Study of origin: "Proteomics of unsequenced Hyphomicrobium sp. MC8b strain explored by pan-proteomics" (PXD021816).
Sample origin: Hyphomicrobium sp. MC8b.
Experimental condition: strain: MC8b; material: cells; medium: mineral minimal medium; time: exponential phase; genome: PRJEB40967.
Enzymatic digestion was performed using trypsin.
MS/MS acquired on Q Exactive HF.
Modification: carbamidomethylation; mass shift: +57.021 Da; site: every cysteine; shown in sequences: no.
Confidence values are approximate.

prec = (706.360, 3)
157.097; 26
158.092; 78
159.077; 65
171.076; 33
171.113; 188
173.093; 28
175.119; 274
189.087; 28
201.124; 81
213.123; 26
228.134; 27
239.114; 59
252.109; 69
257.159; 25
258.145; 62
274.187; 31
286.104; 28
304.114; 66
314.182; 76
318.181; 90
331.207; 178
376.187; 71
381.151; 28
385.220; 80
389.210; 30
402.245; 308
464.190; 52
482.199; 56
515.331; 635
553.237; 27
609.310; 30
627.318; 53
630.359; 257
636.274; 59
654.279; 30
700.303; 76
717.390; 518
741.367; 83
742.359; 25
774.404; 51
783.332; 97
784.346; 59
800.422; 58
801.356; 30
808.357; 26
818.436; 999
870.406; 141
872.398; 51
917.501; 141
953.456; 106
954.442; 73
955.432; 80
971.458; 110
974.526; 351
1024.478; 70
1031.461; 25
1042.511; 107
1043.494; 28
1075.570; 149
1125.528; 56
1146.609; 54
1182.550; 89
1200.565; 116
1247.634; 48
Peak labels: nothing assigned
Interpretation: no peptide assigned